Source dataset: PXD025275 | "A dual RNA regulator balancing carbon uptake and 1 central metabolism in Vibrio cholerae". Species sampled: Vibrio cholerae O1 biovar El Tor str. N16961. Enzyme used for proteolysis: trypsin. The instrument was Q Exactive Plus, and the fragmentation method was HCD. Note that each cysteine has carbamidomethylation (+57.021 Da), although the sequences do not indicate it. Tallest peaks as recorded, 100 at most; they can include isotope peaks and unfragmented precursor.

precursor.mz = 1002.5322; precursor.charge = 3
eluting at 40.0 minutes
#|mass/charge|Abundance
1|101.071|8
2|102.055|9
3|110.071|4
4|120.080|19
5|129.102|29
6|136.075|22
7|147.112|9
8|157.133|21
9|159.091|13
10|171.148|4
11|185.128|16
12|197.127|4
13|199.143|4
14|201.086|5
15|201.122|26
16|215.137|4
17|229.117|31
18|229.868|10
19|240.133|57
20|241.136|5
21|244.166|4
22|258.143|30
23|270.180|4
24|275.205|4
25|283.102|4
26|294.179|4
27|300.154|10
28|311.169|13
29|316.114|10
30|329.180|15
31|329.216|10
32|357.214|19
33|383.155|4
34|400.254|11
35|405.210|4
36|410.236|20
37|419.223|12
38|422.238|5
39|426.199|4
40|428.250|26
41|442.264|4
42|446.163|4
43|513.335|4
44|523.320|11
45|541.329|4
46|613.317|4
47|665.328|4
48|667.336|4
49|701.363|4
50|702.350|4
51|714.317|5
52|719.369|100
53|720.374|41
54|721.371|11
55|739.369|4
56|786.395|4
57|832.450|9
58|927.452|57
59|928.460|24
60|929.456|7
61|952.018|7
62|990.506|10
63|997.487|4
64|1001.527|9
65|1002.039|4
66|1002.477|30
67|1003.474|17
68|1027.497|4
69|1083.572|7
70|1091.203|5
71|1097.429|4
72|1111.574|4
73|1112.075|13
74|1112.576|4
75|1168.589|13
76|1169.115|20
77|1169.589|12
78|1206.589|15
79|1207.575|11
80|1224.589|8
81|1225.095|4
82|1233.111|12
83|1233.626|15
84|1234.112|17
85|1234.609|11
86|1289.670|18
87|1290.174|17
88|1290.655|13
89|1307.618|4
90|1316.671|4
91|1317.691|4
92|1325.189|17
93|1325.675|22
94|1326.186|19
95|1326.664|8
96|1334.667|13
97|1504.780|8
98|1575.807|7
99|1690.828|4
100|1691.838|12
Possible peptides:
- GTVVAIENGYVLVDAGLKSESAIPAEQFK (very high, 99%)
Modifications: none | Formula: C135H217N33O44 | Mass error: -0.3 ppm | Backbone bonds with an ion: 18 of 28 | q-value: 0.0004 | Species: Vibrio cholerae
Peak assignments: [(147.112, "y1"), (294.179, "y2"), (422.238, "y3"), (719.369, "y6"), (832.450, "y7"), (990.506, "y9"), (1206.589, "y11"), (1334.667, "y12"), (1504.780, "y14"), (1575.807, "y15"), (1690.828, "y16"), (952.018, "y18(2+)"), (1111.574, "y21(2+)"), (1168.589, "y22(2+)"), (1233.111, "y23(2+)"), (1289.670, "y24(2+)"), (1325.189, "y25(2+)"), (258.143, "b3"), (357.214, "b4"), (428.250, "b5"), (541.329, "b6"), (129.102, "y1-H2O"), (405.210, "y3-NH3"), (701.363, "y6-H2O"), (702.350, "y6-NH3"), (1316.671, "y12-H2O"), (1317.691, "y12-NH3"), (1224.589, "y23-NH3(2+)"), (240.133, "b3-H2O"), (410.236, "b5-H2O"), (523.320, "b6-H2O"), (329.216, "a4"), (400.254, "a5"), (513.335, "a6"), (157.133, "internal-AI-CO"), (171.148, "internal-VV-CO"), (185.128, "internal-AI"), (199.143, "internal-VV"), (201.086, "internal-AE"), (201.122, "internal-TV"), (270.180, "internal-VVA"), (101.071, "imm Q"), (102.055, "imm E"), (120.080, "imm F"), (136.075, "imm Y"), (241.136, "b3-H2O+i"), (720.374, "y6+i"), (1225.095, "y23-NH3(2+)+i"), (1290.174, "y24(2+)+i")]